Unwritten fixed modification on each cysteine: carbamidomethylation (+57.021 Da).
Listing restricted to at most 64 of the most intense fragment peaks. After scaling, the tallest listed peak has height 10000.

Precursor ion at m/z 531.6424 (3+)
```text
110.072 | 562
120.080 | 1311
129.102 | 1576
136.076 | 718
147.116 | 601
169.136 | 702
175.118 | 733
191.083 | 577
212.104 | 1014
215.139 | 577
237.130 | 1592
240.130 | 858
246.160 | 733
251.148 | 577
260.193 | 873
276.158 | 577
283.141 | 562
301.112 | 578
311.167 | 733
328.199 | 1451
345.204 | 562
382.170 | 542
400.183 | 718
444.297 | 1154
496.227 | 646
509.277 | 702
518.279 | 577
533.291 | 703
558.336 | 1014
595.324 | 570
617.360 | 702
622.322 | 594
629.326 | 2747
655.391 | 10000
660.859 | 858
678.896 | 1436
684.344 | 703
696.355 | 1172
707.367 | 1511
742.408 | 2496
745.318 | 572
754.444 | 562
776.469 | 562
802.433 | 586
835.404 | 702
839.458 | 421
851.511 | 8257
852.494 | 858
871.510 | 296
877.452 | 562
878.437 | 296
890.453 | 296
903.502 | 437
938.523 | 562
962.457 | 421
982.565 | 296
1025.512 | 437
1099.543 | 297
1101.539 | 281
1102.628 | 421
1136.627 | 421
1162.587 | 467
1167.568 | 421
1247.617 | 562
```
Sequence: TKDGQVLPVPNVVAR
Reliability: very strong, 99%
Mods: none | Calculated mass: 1591.9046 Da | Mass error: +0.5 ppm | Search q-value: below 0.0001 | Precursor neutral mass: 1591.905 Da
Fragment assignments: y1+ = 175.118, y2+ = 246.160, y4+ = 444.297, y5+ = 558.336, y6+ = 655.391, y6++ = 328.199, y7+ = 754.444, y8+ = 851.511, b6+ = 629.326, b7+ = 742.408, b8+ = 839.458, b9+ = 938.523, internal PN = 212.104, internal DGQ = 301.112, internal DGQV = 400.183

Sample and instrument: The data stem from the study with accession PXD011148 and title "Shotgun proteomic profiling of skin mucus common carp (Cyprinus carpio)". This one is from Cyprinus carpio. Conditions of this sample: material: skin mucus; treatment: Ichthyophthirius multifiliis exposure by cohabitation; time: 9 days post-exposure; group: exposed 9 days. Protease used: trypsin. Analysis was carried out on TripleTOF 5600.